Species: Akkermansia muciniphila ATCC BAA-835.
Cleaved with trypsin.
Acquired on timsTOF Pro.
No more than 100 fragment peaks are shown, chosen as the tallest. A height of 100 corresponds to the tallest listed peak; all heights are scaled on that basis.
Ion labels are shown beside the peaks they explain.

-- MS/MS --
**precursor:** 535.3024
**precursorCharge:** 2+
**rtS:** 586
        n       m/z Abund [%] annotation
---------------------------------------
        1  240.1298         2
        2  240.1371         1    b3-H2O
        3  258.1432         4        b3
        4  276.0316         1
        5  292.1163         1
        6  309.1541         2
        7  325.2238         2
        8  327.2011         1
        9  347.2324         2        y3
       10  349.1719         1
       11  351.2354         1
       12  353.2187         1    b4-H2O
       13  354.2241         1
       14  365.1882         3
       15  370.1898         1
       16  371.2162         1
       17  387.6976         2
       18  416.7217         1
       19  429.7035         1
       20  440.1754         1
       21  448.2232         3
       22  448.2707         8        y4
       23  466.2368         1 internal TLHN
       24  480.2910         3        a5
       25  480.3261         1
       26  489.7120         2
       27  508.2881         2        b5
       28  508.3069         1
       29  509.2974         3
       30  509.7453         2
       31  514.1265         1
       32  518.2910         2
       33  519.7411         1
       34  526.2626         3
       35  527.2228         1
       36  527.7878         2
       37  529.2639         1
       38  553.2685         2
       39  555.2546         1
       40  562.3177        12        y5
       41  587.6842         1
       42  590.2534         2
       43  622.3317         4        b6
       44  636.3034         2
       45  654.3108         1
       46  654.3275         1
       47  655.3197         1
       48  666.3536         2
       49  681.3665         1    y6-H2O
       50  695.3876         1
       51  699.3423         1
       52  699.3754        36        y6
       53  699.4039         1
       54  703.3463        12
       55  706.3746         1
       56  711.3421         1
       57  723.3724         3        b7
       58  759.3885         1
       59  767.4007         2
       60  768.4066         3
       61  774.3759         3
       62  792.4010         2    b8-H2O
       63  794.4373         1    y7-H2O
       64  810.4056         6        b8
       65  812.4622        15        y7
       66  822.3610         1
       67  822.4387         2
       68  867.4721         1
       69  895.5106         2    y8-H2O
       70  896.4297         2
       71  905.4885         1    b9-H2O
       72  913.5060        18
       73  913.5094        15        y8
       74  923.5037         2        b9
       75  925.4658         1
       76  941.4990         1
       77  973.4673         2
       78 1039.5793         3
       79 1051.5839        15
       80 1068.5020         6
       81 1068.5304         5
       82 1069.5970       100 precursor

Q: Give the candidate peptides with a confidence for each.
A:
#1 GVTLHNTSLK, probability 99%